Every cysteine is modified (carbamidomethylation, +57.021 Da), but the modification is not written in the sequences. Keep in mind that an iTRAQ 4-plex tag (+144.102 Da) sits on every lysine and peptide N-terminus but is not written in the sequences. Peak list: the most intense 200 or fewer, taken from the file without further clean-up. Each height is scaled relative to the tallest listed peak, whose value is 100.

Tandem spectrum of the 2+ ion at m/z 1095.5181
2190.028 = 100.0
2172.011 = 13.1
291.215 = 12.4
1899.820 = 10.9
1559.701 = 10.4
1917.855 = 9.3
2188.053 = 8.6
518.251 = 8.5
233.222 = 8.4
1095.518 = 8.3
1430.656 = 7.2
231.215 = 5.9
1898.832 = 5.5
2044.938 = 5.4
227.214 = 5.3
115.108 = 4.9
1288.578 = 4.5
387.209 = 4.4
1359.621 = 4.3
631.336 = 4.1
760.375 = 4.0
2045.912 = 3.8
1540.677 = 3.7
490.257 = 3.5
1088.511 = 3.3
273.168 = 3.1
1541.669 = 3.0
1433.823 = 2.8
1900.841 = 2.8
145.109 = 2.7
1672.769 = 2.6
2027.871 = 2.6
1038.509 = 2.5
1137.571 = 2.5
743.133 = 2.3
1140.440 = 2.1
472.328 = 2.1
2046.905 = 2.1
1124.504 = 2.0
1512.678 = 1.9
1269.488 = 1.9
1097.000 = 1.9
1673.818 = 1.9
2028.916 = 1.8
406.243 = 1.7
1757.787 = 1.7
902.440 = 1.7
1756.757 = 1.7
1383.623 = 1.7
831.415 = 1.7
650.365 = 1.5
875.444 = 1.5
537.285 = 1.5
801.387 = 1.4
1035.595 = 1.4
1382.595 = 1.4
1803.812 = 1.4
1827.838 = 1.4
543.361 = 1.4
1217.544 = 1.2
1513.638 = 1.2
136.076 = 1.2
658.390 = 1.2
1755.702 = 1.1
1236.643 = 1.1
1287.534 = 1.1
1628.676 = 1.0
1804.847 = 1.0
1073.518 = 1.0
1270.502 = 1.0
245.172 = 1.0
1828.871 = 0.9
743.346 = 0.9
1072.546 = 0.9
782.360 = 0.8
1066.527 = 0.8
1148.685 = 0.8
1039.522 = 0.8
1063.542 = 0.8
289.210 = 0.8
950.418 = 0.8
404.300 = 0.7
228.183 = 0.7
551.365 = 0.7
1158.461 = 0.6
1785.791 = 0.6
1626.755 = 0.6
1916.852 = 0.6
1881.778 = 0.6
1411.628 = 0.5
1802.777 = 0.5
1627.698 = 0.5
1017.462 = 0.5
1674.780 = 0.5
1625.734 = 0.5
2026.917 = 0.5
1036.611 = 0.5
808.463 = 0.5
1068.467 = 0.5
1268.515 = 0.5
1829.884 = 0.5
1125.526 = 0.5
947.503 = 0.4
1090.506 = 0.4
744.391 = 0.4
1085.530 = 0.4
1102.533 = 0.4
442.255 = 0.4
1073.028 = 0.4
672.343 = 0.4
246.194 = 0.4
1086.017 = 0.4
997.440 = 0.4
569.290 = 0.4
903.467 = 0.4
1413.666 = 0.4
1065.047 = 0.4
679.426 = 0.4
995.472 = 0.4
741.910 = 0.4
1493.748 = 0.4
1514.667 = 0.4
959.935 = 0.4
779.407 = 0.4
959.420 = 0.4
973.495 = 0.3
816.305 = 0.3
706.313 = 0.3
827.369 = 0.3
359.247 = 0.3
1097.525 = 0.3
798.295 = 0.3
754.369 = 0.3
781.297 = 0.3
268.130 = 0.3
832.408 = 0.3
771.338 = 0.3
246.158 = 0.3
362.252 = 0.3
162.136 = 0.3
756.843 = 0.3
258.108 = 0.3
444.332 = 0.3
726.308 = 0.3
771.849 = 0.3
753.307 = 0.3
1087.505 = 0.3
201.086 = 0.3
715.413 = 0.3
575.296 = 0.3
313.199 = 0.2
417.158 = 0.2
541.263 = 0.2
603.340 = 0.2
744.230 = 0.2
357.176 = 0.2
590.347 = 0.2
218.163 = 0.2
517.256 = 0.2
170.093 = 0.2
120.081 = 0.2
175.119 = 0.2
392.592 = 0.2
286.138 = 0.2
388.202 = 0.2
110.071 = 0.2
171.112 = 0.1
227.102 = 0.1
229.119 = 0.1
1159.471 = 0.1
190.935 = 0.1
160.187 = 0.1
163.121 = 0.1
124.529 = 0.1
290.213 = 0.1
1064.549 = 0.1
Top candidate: QNMIEAAAEASEELMDK plus a sodium ion in place of a proton (+21.982 Da), site not determined
Reliability: probable, 90%
Runners-up: none close
Peak labels: 2190.03 is prec, 291.22 is y1, 1899.82 is b16, 1559.70 is y13, 1917.86 is y16, 518.25 is b3, 1095.52 is prec²⁺, 1430.66 is y12, 115.11 is reporter ion, 1288.58 is y10, 387.21 is b2, 1359.62 is y11, 631.34 is b4, 760.38 is b5, 1540.68 is b13, 490.26 is a3, 1088.51 is y8, 273.17 is b1, 1541.67 is b13 isotope, 145.11 is whole tag, 1672.77 is y14, 1512.68 is a13, 406.24 is y2, 902.44 is b7, 1383.62 is a12, 831.42 is b6, 650.37 is y4, 537.29 is y3, 1803.81 is y15, 1217.54 is y9, 245.17 is a1, 743.35 is b5-NH3, 950.42 is y16-H2O²⁺, 1785.79 is y15-H2O, 1411.63 is b12, 1017.46 is y7, 1102.53 is b9, 779.41 is y5, 973.50 is b8, 771.34 is y13-H2O²⁺, 771.85 is y13-NH3²⁺, 603.34 is a4

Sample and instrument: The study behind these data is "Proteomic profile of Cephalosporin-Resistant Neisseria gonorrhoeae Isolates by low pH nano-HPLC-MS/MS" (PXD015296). organism=Neisseria gonorrhoeae. Cleaved with trypsin. Acquisition was done on Q Exactive.